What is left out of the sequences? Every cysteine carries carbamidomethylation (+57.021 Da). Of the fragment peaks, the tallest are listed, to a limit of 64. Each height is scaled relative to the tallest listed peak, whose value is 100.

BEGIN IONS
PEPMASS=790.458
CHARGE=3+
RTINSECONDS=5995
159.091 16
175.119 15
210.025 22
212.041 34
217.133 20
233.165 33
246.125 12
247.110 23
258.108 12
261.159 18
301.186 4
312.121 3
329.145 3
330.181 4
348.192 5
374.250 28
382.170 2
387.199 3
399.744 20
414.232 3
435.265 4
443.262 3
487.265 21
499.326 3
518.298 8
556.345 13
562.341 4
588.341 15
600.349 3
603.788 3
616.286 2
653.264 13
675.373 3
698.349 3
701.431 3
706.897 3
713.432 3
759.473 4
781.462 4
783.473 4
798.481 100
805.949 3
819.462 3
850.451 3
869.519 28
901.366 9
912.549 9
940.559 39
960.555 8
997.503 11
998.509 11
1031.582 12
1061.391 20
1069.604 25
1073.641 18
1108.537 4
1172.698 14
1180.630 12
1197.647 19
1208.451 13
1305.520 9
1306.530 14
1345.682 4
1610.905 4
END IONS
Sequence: FLSAVKIGSGLVQEAAPLVDKAR
Assignment confidence: 99%
Modified residues: none; Monoisotopic mass: 2368.3478 Da; Intensity explained: 57%; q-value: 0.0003; Measured neutral mass: 2368.352 Da
Peak identities: {"175.119": "y1", "233.165": "a2", "258.108": "QE internal", "261.159": "b2", "329.145": "QEA internal", "330.181": "b3-H2O", "348.192": "b3", "374.250": "y3", "399.744": "y7^2+", "414.232": "VDKA internal", "435.265": "y8^2+", "443.262": "b9-H2O^2+", "518.298": "b5", "588.341": "y5", "701.431": "y6", "706.897": "b14-NH3^2+", "759.473": "b7", "781.462": "y7-NH3", "798.481": "y7", "805.949": "y16^2+", "869.519": "y8", "940.559": "y9", "960.555": "b10", "1069.604": "y10", "1073.641": "b11", "1172.698": "b12", "1180.630": "y11-NH3", "1197.647": "y11", "1610.905": "y16"}

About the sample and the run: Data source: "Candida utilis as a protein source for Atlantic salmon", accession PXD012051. Source species: Salmo salar. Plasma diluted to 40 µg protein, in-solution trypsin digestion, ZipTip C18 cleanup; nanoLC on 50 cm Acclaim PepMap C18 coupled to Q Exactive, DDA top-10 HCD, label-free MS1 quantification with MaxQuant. Sample details: material: blood plasma. Digested with trypsin. Measurements were performed with Q Exactive as the instrument.